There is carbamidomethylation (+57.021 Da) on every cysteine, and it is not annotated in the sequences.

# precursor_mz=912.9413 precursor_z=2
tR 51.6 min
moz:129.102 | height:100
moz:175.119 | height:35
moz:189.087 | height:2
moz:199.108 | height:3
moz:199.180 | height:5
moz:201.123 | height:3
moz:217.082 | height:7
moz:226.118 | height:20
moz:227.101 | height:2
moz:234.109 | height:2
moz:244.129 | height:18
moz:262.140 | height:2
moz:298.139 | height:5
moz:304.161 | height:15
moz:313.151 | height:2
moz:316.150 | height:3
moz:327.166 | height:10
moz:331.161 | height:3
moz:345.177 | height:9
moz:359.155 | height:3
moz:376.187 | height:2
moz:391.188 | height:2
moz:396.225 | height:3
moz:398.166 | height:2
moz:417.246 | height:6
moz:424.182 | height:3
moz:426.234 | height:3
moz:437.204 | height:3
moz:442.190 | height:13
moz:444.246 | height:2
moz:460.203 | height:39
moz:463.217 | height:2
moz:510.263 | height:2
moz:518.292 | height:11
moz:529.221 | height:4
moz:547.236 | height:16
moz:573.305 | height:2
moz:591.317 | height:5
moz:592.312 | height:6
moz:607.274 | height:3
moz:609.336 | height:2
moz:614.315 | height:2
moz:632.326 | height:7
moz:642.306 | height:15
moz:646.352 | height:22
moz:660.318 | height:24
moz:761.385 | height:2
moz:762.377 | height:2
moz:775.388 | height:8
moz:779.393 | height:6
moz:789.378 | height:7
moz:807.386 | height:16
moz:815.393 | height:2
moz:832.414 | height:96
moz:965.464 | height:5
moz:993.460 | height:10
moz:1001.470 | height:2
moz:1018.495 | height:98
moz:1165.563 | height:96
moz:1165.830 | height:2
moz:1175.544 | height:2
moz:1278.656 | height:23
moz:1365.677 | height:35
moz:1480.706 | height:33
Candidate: TDKDSLFWGEQTIER
Reliability: 99%
Not ruled out: none
PTMs: none
Chemical formula: C80H121N21O28
Calculated monoisotopic mass: 1823.8690 Da
Error: -0.5 ppm
Share of listed intensity explained: 79%
Bond coverage: 13 of 14
From protein: Uncharacterized protein YccJ (yccJ, P0AB16)
Location: 58-72
Organism: Escherichia coli
Precursor neutral mass: 1823.868 Da
Stretches of unproven order: T1-D2
Peaks accounted for:
moz:129.102 | height:100 | annotation:unassigned
moz:175.119 | height:35 | annotation:y1+
moz:189.087 | height:2 | annotation:a2+
moz:199.108 | height:3 | annotation:unassigned
moz:199.180 | height:5 | annotation:unassigned
moz:201.123 | height:3 | annotation:internal SL
moz:217.082 | height:7 | annotation:b2+
moz:226.118 | height:20 | annotation:unassigned
moz:227.101 | height:2 | annotation:unassigned
moz:234.109 | height:2 | annotation:unassigned
moz:244.129 | height:18 | annotation:internal DK
moz:262.140 | height:2 | annotation:unassigned
moz:298.139 | height:5 | annotation:internal DSL-H2O
moz:304.161 | height:15 | annotation:y2+
moz:313.151 | height:2 | annotation:internal KDS-H2O
moz:316.150 | height:3 | annotation:internal DSL
moz:327.166 | height:10 | annotation:b3-H2O+
moz:331.161 | height:3 | annotation:internal KDS
moz:345.177 | height:9 | annotation:b3+
moz:359.155 | height:3 | annotation:internal DKD
moz:376.187 | height:2 | annotation:unassigned
moz:391.188 | height:2 | annotation:unassigned
moz:396.225 | height:3 | annotation:unassigned
moz:398.166 | height:2 | annotation:unassigned
moz:417.246 | height:6 | annotation:y3+
moz:424.182 | height:3 | annotation:unassigned
moz:426.234 | height:3 | annotation:unassigned
moz:437.204 | height:3 | annotation:unassigned
moz:442.190 | height:13 | annotation:b4-H2O+
moz:444.246 | height:2 | annotation:internal KDSL
moz:460.203 | height:39 | annotation:b4+
moz:463.217 | height:2 | annotation:internal DSLF
moz:510.263 | height:2 | annotation:unassigned
moz:518.292 | height:11 | annotation:y4+
moz:529.221 | height:4 | annotation:b5-H2O+
moz:547.236 | height:16 | annotation:b5+
moz:573.305 | height:2 | annotation:unassigned
moz:591.317 | height:5 | annotation:unassigned
moz:592.312 | height:6 | annotation:unassigned
moz:607.274 | height:3 | annotation:unassigned
moz:609.336 | height:2 | annotation:unassigned
moz:614.315 | height:2 | annotation:unassigned
moz:632.326 | height:7 | annotation:a6+
moz:642.306 | height:15 | annotation:b6-H2O+
moz:646.352 | height:22 | annotation:y5+
moz:660.318 | height:24 | annotation:b6+
moz:761.385 | height:2 | annotation:unassigned
moz:762.377 | height:2 | annotation:unassigned
moz:775.388 | height:8 | annotation:y6+
moz:779.393 | height:6 | annotation:a7+
moz:789.378 | height:7 | annotation:b7-H2O+
moz:807.386 | height:16 | annotation:b7+
moz:815.393 | height:2 | annotation:y7-NH3+
moz:832.414 | height:96 | annotation:y7+
moz:965.464 | height:5 | annotation:unassigned
moz:993.460 | height:10 | annotation:b8+
moz:1001.470 | height:2 | annotation:y8-NH3+
moz:1018.495 | height:98 | annotation:y8+
moz:1165.563 | height:96 | annotation:y9+
moz:1165.830 | height:2 | annotation:unassigned
moz:1175.544 | height:2 | annotation:unassigned
moz:1278.656 | height:23 | annotation:y10+
moz:1365.677 | height:35 | annotation:y11+
moz:1480.706 | height:33 | annotation:y12+

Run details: Sample from Escherichia coli. SLS lysis with heat and sonication, reduction, alkylation, trypsin digestion, C18 cleanup; pooled peptides split into 6 high-pH fractions for library; nanoLC C18 on Q Exactive Plus, DDA top10 for library, DIA 19 windows for samples. Recorded for this sample: run type: fraction series; material: cells; pool: peptides of all growth temperatures (37°C and 42°C); extract: high pH reversed-phase peptide fraction. Digestion: trypsin.